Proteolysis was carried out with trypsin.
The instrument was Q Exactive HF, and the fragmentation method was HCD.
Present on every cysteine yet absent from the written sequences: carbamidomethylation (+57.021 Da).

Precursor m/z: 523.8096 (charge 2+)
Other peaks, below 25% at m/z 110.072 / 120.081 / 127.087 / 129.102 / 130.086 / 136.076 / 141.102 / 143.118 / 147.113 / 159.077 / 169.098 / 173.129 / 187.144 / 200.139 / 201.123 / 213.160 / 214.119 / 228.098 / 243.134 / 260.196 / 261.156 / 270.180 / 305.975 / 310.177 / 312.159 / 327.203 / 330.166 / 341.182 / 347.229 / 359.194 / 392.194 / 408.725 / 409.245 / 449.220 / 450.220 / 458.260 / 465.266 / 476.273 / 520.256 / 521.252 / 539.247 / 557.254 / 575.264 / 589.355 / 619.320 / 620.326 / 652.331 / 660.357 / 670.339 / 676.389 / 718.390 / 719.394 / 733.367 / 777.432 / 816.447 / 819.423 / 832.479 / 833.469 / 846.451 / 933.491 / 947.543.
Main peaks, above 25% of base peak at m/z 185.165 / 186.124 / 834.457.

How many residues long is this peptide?
A total of 10 residues.

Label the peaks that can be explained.
  147.113 y1+
  260.196 y2+
  347.229 y3+
  476.273 y4+
  589.355 y5+
  676.389 y6+
  777.432 y7+
  834.457 y8+
  947.543 y9+
  213.160 b2+
  270.180 b3+
  458.260 b5+
  129.102 y1-H2O+
  130.086 y1-NH3+
  816.447 y8-H2O+
  408.725 y8-H2O++
  465.266 y9-H2O++
  185.165 a2+
  159.077 internal GT
  173.129 internal SI-CO
  201.123 internal SI
  243.134 internal IE
  330.166 internal SIE
  359.194 internal IGTS

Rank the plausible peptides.
* VIGTSIESIK [99%]

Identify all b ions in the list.
b2, b3 and b5.

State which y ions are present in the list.
y1, y2, y3, y4, y5, y6, y7, y8 and y9.